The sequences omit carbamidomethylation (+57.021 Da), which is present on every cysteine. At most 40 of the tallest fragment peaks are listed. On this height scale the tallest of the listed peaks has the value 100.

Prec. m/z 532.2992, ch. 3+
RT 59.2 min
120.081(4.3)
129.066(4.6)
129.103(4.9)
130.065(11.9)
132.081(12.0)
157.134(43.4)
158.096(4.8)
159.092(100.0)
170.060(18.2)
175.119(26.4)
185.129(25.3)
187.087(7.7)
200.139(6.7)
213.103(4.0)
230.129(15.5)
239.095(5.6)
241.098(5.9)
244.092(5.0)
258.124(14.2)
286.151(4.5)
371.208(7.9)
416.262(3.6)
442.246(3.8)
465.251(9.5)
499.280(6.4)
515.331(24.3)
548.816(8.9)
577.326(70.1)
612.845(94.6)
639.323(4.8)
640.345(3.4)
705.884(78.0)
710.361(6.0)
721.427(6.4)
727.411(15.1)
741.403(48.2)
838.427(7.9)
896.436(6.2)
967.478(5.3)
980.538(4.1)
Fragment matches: 129.066 [int. AG], 157.134 [a2], 159.092 [imm(W)], 175.119 [y1], 185.129 [b2], 230.129 [int. AW-CO], 258.124 [int. AW], 286.151 [y2-NH3], 371.208 [b3], 416.262 [y3], 442.246 [b4], 499.280 [y8^2+], 515.331 [y4], 548.816 [y9^2+], 577.326 [y10^2+], 612.845 [y11^2+], 705.884 [y12^2+], 727.411 [y6], 741.403 [y13^2+]
Proposed peptide: IAWAGVNRPDVLQR - 0.99
Theoretical neutral mass: 1593.8740 Da | Mass error: +1.1 ppm | Matched intensity: 80% | Bond coverage: 10 of 13 | Measured neutral mass: 1593.876 Da | Residues whose order the peaks leave open: N7-R8, P9-D10, L12-Q13

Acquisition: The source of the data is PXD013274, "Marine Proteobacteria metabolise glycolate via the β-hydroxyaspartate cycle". Sample species: Paracoccus denitrificans PD1222. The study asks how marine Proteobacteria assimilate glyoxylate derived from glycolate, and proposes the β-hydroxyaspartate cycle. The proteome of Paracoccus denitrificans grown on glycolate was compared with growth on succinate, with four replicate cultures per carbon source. Conditions of this sample: strain: PD1222; material: cells; time: mid-exponential phase; extract: SDS lysate, tryptic peptides (SP3). Protein cleavage by trypsin. MS instrument: Q Exactive.